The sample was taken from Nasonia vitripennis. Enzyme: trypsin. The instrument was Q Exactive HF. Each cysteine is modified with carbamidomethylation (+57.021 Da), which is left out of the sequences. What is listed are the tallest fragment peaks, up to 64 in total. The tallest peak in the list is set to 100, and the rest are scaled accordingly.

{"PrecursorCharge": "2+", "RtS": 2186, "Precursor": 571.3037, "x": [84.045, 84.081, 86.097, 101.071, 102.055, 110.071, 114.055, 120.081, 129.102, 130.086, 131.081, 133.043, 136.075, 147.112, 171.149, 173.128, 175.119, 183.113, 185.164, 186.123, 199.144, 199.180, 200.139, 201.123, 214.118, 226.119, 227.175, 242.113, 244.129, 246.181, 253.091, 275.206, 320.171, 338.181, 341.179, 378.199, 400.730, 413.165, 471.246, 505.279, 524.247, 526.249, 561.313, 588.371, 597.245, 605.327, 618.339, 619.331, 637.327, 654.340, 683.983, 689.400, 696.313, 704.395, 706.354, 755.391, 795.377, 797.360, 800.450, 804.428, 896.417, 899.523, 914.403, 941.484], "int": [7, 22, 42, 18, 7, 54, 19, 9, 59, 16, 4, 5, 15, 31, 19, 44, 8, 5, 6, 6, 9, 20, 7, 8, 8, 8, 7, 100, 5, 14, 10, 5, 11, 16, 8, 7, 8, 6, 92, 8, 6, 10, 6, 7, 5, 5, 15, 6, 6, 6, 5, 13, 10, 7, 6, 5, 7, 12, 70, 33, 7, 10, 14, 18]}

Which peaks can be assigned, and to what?
y1 (147.112) | y2 (246.181) | y4 (505.279) | y6 (689.400) | y7 (804.428) | y8 (941.484) | y8++ (471.246) | b2 (201.123) | b3 (338.181) | b5 (524.247) | b6 (637.327) | b7 (797.360) | y1-H2O (129.102) | y1-NH3 (130.086) | b2-H2O (183.113) | b3-H2O (320.171) | a2 (173.128) | int(VV-CO) (171.149) | int(VV) (199.144) | int(HD) (253.091) | K-NH3 immonium (84.081) | L/I immonium (86.097) | H immonium (110.071) | C(cam) immonium (133.043)

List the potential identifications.
1) SIHDALCVVK (secure)